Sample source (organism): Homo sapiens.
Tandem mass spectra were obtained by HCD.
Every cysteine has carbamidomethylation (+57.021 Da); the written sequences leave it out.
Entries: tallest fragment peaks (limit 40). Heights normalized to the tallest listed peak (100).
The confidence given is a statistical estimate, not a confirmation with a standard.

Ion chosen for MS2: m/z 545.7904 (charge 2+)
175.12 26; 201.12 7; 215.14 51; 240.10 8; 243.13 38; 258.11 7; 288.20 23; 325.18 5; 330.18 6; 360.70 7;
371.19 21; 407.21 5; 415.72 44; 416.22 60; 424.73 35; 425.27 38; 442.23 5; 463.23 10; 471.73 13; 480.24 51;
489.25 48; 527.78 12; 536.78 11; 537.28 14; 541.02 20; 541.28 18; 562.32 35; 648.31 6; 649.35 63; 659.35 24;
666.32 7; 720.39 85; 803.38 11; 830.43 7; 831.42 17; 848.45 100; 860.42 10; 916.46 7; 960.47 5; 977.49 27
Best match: IEQASHHLR, probability 99%
Mods: none
Theoretical neutral mass: 1089.5679 Da
Mass error: -1.6 ppm
Backbone bonds with an ion: 8 of 8
Source protein: Cell adhesion molecule CEACAM21 (CEACAM21, Q3KPI0)
Position in protein: 131-139
Observed mass: 1089.566 Da
Peak annotations: y1 at 175.12, y2 at 288.20, y3 at 425.27, y4 at 562.32, y5 at 649.35, y5^2+ at 325.18, y6 at 720.39, y6^2+ at 360.70, y7 at 848.45, y7^2+ at 424.73, y8 at 977.49, y8^2+ at 489.25, b2 at 243.13, b3 at 371.19, b4 at 442.23, b6 at 666.32, b7 at 803.38, b8 at 916.46, y7-H2O at 830.43, y7-NH3 at 831.42, y7-H2O^2+ at 415.72, y7-NH3^2+ at 416.22, y8-NH3 at 960.47, y8-H2O^2+ at 480.24, b6-H2O at 648.31, a2 at 215.14, p-H2O^2+ at 536.78, p-NH3^2+ at 537.28, internal EQ-H2O at 240.10, internal EQ at 258.11